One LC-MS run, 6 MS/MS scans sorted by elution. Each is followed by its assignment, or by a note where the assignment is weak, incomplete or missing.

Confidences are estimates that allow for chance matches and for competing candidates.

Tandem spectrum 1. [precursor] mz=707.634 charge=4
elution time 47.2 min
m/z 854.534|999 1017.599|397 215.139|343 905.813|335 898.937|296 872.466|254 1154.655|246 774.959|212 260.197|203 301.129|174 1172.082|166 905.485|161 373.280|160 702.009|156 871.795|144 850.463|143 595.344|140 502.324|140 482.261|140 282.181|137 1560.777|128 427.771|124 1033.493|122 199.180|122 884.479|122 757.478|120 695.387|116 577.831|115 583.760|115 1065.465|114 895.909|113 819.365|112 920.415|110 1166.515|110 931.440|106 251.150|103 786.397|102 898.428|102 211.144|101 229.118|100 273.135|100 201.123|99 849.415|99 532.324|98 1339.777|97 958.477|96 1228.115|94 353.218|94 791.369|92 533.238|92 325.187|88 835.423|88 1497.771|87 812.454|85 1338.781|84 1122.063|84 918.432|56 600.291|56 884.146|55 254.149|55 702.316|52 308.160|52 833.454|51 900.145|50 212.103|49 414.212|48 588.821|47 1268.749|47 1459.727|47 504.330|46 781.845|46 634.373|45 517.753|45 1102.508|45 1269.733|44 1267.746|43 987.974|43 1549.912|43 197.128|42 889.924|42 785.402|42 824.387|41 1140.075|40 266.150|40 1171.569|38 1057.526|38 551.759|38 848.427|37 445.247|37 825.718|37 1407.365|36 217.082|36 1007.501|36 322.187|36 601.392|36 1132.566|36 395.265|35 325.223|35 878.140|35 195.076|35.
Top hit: ITDW[Trp->Kynurenin]DRIEVM[Oxidation]PLALHYPGVVELLK
Confidence: highly likely
Other possibilities: n/a
Monoisotopic mass: 2826.4990 Da | Explained intensity: 52%
Explained peaks: 197.128 b2-H2O, 215.139 b2, 254.149 int. PGV, 260.197 y2, 282.181 int. PLA, 322.187 int. ALH, 353.218 int. PGVV, 373.280 y3, 395.265 int. PLAL, 414.212 int. LHY, 427.771 y8²⁺, 482.261 int. PGVVE, 502.324 y4, 532.324 int. PLALH, 577.831 y10²⁺, 595.344 int. PGVVEL, 601.392 y5, 634.373 y11²⁺, 695.387 int. PLALHY, 757.478 y7, 774.959 y14²⁺, 791.369 b6, 833.454 y21³⁺, 854.534 y8, 871.795 y22³⁺, 905.485 y23³⁺, 905.813 y23³⁺ isotope, 1017.599 y9, 1033.493 b8, 1132.566 b9, 1154.655 y10, 1228.115 b21²⁺, 1267.746 y11, 1268.749 y11 isotope, 1338.781 y12, 1339.777 y12 isotope, 1560.777 b13

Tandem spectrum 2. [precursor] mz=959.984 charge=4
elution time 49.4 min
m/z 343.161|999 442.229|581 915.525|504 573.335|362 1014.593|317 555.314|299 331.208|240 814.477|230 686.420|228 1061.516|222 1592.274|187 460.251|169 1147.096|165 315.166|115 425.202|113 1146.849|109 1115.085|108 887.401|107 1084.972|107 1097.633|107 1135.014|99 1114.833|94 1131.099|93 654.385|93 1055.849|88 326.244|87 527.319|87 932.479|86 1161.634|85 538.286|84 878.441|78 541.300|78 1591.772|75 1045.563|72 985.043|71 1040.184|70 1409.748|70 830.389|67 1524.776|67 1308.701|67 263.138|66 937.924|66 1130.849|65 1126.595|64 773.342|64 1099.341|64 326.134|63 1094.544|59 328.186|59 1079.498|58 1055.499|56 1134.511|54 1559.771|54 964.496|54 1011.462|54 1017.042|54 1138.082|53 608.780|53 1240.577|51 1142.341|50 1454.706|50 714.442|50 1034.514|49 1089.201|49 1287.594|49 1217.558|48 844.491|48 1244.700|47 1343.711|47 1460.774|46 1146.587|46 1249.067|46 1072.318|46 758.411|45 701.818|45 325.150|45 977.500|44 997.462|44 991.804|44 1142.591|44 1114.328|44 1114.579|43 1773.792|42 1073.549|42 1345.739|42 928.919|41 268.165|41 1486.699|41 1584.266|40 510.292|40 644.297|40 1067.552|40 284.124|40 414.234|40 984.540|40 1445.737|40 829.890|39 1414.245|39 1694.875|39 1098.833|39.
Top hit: NDIVLVPIGC[Carbamidomethyl]TENHGLHANSGLDTFM[Oxidation]VTQILEGVR picked at isotope +1
Confidence: highly likely
Other possibilities: NDIVLVPIGC[Carbamidomethyl]TENHGLHAN[Deamidated]SGLDTFM[Oxidation]VTQILEGVR (less likely)
Monoisotopic mass: 3834.9033 Da | Explained intensity: 61%
Explained peaks, assuming the first: 268.165 int. PIG, 315.166 a3, 325.150 b3-H2O, 326.134 b3-NH3, 326.244 int. IVL, 328.186 int. DIV, 331.208 y3, 343.161 b3, 414.234 a4, 425.202 b4-NH3, 442.229 b4, 460.251 y4, 527.319 a5, 538.286 b5-NH3, 555.314 b5, 573.335 y5, 654.385 b6, 686.420 y6, 814.477 y7, 915.525 y8, 1014.593 y9, 1061.516 y29³⁺, 1094.544 y30³⁺, 1097.633 y10-CH4SO, 1161.634 y10, 1244.700 y11-CH4SO, 1308.701 y11, 1345.739 y12-CH4SO, 1409.748 y12, 1454.706 y27-CH4SO²⁺, 1460.774 y13-CH4SO, 1486.699 y27²⁺, 1524.776 y13, 1559.771 y29-CH4SO²⁺, 1591.772 y29²⁺, 1592.274 y29²⁺ isotope, 1694.875 y15

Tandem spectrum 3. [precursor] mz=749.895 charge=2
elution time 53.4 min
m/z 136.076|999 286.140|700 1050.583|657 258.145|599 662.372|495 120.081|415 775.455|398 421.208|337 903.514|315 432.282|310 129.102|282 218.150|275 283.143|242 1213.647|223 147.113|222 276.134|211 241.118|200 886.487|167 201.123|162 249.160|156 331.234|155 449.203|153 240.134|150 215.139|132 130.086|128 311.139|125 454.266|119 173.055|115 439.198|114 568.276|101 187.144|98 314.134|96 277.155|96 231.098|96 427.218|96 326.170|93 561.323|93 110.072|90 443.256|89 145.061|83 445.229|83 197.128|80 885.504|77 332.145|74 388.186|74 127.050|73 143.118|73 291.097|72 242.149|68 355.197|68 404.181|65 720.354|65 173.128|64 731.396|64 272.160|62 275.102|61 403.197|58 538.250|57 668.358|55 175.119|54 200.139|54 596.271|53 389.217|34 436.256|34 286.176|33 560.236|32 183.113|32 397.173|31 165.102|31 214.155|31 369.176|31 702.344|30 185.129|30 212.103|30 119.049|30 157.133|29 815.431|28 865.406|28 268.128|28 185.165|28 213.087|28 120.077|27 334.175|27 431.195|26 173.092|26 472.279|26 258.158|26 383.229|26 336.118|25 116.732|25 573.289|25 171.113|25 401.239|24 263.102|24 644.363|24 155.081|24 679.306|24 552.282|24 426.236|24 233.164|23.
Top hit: N[Deamidated]GLYFQITETLAK
Confidence: almost certain
Other possibilities: n/a
Monoisotopic mass: 1497.7715 Da | Explained intensity: 81%
Explained peaks: 120.081 immonium F, 129.102 y1-H2O, 130.086 y1-NH3, 136.076 immonium Y, 143.118 int. GL-CO, 145.061 a2, 147.113 y1, 157.133 int. LA-CO, 171.113 int. GL, 173.055 b2, 185.129 int. LA, 187.144 int. IT-CO, 197.128 int. IT-H2O, 200.139 y2-H2O, 201.123 y2-NH3, 213.087 int. TE-H2O, 214.155 int. QI-CO, 215.139 int. IT, 218.150 y2, 231.098 int. TE, 242.149 int. QI, 249.160 int. LY-CO, 258.145 a3, 268.128 b3-H2O, 276.134 int. FQ, 277.155 int. LY, 283.143 int. YF-CO, 286.140 b3, 286.176 int. TLA, 311.139 int. YF, 314.134 int. TET-H2O, 331.234 y3, 332.145 int. TET, 334.175 int. GLY, 389.217 int. FQI, 421.208 a4, 431.195 b4-H2O, 432.282 y4, 439.198 int. YFQ, 443.256 y8-H2O²⁺, 445.229 int. ITET, 449.203 b4, 552.282 int. LYFQ, 561.323 y5, 568.276 a5, 596.271 b5, 644.363 y6-H2O, 662.372 y6, 775.455 y7, 885.504 y8-H2O, 886.487 y8-NH3, 903.514 y8, 1050.583 y9, 1213.647 y10

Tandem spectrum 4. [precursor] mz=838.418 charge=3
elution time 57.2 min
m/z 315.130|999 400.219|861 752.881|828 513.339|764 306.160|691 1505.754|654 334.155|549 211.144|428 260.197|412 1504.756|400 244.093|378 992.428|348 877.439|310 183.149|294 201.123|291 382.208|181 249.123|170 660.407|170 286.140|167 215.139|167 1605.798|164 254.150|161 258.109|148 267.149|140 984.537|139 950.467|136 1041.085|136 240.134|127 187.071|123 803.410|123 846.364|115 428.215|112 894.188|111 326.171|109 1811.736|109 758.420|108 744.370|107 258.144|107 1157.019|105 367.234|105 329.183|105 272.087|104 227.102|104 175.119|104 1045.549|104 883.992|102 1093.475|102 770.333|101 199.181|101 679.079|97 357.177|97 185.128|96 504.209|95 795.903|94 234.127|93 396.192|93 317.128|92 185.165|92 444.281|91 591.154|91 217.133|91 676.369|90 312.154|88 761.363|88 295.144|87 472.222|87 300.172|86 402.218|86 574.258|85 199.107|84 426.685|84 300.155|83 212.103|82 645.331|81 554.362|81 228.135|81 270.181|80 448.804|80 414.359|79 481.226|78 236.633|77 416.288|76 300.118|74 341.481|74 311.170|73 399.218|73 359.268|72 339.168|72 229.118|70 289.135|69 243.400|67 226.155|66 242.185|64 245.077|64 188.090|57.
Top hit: AADGIWFFTPEYNH[Carbamidomethyl]FFPGVLK
Confidence: more likely than not
Other possibilities: n/a
Explained peaks: 242.185 y2-H2O, 244.093 int. ADG, 254.150 int. PGV, 258.109 b3, 260.197 y2, 270.181 int. GVL, 286.140 int. DGI, 315.130 b4, 357.177 int. ADGI, 359.268 y3, 367.234 int. PGVL, 396.192 int. FFT, 400.219 a5, 416.288 y4, 428.215 b5, 472.222 int. DGIW, 481.226 int. WFF, 504.209 int. PEYN, 513.339 y5, 660.407 y6, 744.370 y12-NH3²⁺, 752.881 y12²⁺, 761.363 b7, 803.410 y13²⁺, 950.467 y15²⁺, 984.537 y8-NH3, 1504.756 y12, 1505.754 y12 isotope, 1605.798 y13

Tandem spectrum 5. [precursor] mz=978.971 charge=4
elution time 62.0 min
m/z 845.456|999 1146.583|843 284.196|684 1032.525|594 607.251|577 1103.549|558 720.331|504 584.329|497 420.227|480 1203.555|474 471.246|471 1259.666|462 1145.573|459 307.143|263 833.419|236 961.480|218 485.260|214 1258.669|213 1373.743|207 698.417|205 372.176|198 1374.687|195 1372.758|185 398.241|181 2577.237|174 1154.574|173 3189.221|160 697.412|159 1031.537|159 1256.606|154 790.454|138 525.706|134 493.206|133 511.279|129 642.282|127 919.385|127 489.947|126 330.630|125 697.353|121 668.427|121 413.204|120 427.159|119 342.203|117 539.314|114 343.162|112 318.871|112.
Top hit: ALVINSGNANAC[Carbamidomethyl]LGEQGYKDAEEMASLAAQLLNC[Carbamidomethyl]DAK picked at isotope +3
Confidence: about even
Other possibilities: ALVIN[Deamidated]SGNANAC[Carbamidomethyl]LGEQGYKDAEEMASLAAQLLNC[Carbamidomethyl]DAK picked at isotope +2 (less likely); ALVINSGNAN[Deamidated]AC[Carbamidomethyl]LGEQGYKDAEEMASLAAQLLNC[Carbamidomethyl]DAK picked at isotope +2 (less likely); ALVINSGN[Deamidated]ANAC[Carbamidomethyl]LGEQGYKDAEEMASLAAQLLNC[Carbamidomethyl]DAK picked at isotope +2 (less likely)
Explained peaks, assuming the first: 284.196 b3, 493.206 y4, 607.251 y5, 720.331 y6, 833.419 y7, 961.480 y8, 1032.525 y9, 1103.549 y10, 1374.687 y13

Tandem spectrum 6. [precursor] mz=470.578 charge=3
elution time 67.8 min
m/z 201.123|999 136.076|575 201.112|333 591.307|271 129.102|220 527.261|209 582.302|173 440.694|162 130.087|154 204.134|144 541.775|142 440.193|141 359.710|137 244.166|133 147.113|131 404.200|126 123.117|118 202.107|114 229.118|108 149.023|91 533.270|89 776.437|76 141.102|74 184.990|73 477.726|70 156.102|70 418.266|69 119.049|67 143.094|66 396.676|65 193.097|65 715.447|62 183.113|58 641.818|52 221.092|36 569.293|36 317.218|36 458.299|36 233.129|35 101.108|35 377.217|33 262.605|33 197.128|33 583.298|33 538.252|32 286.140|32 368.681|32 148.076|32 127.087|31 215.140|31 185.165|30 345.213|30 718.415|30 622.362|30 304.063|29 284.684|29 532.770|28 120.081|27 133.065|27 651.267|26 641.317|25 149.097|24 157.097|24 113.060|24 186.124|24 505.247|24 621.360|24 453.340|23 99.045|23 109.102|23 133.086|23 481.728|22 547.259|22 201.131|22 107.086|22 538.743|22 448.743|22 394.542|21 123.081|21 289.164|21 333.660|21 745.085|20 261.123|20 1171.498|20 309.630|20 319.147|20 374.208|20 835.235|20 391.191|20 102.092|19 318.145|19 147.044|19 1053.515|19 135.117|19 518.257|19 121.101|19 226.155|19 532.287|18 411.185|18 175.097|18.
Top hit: DIVGELVDITLGK and a calcium ion in place of two protons (+37.947 Da), position not fixed by the fragments
Confidence: highly likely
Other possibilities: n/a
Explained peaks: 101.108 immonium K, 129.102 y1-H2O, 130.087 y1-NH3, 147.113 y1, 186.124 y2-H2O, 201.123 a2, 204.134 y2, 229.118 b2, 286.140 int. VGE, 317.218 y3, 333.660 y6-H2O²⁺, 394.542 y11³⁺, 418.266 y4, 448.743 y8²⁺, 532.770 y10-H2O²⁺, 541.775 y10²⁺, 582.302 y11-H2O²⁺, 591.307 y11²⁺

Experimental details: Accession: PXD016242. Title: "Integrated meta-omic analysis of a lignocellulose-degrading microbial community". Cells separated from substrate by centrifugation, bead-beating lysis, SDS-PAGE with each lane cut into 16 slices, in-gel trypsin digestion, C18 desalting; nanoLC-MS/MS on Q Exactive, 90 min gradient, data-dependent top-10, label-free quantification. Sample details: organism: SEM1b microbial consortium (Ruminiclostridium thermocellum, Coprothermobacter proteolyticus, Methanothermobacter thermautotrophicus and others); material: cells from culture; medium: spruce cellulose medium; time: 13 h. Peptides were produced with trypsin as the protease. Setup: Q Exactive, HCD.